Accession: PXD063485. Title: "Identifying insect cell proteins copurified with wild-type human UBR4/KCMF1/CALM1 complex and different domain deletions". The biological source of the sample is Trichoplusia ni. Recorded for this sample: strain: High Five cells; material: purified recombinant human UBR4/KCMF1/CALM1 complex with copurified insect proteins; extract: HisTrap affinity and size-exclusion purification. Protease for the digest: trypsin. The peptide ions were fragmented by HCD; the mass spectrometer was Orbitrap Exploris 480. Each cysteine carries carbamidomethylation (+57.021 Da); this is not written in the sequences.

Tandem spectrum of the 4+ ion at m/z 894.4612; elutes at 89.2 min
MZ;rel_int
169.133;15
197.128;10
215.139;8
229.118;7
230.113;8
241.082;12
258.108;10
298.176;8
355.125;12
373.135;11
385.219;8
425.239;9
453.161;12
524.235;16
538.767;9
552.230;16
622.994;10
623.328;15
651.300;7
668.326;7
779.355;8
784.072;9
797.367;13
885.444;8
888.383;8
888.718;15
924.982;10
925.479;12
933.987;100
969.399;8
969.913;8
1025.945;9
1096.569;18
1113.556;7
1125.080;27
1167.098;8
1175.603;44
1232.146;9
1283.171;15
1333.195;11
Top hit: QEDPVVEITTITGPIDPRTGKVDVENGTVEHTK - very likely
PTMs: none
Molecular formula: C153H252N42O56
Calculated mass: 3573.8162 Da
Precursor mass error: -0.2 ppm
Matched intensity: 83%
Protein's organism: Trichoplusia ni
Order taken from the database: Q1-E2, P4-V6, P14-D16, P17-D23, V24-E25, N26-E30, H31-K33
Identified fragments:
ion	m/z
internal-PV-CO	169.133
internal-PV	197.128
internal-IT	215.139
internal-VE	229.118
a2	230.113
b2-NH3	241.082
b2	258.108
b3-H2O	355.125
b3	373.135
y3	385.219
internal-PVVE	425.239
b4-NH3	453.161
b5-NH3	552.230
y17+++	622.994
y17+++ isotope	623.328
b6-NH3	651.300
b6	668.326
b7-H2O	779.355
y22+++	784.072
b7	797.367
y8	885.444
y17-H2O++	924.982
y17-NH3++	925.479
y17++	933.987
y20++	1096.569
y10	1113.556
y21++	1125.080
y22-NH3++	1167.098
y22++	1175.603
y23++	1232.146
y25++	1333.195